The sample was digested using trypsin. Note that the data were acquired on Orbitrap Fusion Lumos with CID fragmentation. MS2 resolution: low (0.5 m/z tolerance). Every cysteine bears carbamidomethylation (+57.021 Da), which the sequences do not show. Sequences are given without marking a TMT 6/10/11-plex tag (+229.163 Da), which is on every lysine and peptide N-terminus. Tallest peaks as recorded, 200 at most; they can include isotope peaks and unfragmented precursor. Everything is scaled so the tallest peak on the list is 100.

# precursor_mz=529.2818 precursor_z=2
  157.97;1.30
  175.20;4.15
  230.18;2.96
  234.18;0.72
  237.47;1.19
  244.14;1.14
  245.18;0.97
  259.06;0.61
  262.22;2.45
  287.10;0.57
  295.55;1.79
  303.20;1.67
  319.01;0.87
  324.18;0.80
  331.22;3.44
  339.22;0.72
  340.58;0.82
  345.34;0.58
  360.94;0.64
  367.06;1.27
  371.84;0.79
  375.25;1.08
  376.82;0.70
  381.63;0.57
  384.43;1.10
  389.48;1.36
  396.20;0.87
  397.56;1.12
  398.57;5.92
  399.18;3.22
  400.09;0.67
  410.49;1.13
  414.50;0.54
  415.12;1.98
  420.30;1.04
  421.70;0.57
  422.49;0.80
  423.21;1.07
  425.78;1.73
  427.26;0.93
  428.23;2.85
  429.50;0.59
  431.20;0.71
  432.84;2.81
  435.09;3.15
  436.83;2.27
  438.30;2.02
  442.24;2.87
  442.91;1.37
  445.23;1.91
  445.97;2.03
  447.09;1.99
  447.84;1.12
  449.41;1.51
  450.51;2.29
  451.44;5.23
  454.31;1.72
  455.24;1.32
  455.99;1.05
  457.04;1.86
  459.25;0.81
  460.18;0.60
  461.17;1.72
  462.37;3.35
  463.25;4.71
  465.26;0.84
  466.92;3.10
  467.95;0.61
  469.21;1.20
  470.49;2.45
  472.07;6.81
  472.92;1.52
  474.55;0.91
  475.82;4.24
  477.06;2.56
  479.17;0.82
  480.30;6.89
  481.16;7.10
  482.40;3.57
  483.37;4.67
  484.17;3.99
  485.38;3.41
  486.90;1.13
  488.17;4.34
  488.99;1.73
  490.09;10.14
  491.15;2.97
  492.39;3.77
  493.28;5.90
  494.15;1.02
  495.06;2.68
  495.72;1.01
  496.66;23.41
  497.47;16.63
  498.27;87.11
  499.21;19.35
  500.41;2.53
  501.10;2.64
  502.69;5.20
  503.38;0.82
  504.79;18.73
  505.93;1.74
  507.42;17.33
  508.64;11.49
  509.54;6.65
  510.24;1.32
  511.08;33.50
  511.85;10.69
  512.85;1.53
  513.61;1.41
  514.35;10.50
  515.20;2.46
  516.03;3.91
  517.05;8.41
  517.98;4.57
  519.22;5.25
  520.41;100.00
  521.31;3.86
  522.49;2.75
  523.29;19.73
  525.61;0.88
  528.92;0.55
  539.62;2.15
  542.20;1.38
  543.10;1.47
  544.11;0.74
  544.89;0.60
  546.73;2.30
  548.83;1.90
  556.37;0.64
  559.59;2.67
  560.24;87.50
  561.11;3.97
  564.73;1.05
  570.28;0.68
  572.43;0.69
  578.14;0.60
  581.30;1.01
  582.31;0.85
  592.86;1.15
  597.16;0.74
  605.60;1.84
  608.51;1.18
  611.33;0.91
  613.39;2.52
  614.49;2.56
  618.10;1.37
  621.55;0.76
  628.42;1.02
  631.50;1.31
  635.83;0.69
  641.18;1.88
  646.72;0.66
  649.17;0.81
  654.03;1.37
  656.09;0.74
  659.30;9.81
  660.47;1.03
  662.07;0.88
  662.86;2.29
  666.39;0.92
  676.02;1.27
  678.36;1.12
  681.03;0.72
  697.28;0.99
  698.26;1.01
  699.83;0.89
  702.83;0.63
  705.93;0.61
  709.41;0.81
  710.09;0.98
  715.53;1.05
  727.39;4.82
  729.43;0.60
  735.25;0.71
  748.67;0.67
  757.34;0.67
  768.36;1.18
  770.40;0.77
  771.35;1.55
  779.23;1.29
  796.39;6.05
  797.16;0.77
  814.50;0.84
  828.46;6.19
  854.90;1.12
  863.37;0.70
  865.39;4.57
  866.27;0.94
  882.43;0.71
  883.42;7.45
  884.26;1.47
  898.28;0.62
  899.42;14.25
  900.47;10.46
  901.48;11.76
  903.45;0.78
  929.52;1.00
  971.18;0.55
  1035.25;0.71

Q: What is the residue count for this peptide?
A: Residue count: 7.

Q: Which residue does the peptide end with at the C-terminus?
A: Arginine, i.e. R.

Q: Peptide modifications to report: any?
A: Modifications to report: none.

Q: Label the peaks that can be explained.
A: 520.41 (precursor-H2O^2), 560.24 (b3), 498.27 (y4), 499.21 (y4 M+1), 659.30 (b4), 883.42 (b6), 480.30 (y4-H2O), 796.39 (b5), 727.39 (y6), 865.39 (b6-H2O), 175.20 (y1), 561.11 (b3 M+1), 331.22 (b1), 399.18 (y3), 428.23 (b2-NH3), 613.39 (y5), 262.22 (y2), 884.26 (b6 M+1), 660.47 (b4 M+1), 866.27 (b6-H2O M+1), 400.09 (y3 M+1)

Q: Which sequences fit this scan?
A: TNDVHSR
Confidence in the match: 0.99

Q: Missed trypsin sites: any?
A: No.

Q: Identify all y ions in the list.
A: y1, y2, y3, y4, y5 and y6.